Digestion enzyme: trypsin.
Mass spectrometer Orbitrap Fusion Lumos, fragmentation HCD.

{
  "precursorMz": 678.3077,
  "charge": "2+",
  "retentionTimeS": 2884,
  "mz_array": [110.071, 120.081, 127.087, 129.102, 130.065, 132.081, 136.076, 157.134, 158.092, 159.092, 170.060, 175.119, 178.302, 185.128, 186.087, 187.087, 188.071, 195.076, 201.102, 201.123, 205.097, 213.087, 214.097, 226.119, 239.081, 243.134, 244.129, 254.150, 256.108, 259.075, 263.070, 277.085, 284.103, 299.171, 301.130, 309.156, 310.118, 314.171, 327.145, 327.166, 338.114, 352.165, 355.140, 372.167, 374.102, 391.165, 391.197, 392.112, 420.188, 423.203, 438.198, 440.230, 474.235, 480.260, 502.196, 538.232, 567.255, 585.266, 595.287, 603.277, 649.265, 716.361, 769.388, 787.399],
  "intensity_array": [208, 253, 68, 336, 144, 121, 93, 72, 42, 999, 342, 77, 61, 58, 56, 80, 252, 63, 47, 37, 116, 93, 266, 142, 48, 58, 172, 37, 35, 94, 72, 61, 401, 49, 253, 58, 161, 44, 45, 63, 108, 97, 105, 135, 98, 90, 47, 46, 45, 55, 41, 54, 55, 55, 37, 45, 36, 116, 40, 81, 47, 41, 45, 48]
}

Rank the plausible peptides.
WNAIEM[Oxidation]DKFW (confidence 99%)

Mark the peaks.
120.081 -> imm. F, 159.092 -> imm. W, 187.087 -> y1-H2O, 205.097 -> y1, 284.103 -> b2-NH3, 299.171 -> internal NAI, 301.130 -> b2, 314.171 -> internal AIE, 352.165 -> y2, 355.140 -> b3-NH3, 372.167 -> b3, 374.102 -> internal EM[Oxidation]D-H2O, 391.165 -> internal M[Oxidation]DK, 391.197 -> internal DKF, 392.112 -> internal EM[Oxidation]D, 480.260 -> y3, 538.232 -> internal M[Oxidation]DKF, 567.255 -> b9-H2O++, 585.266 -> y9++, 595.287 -> y4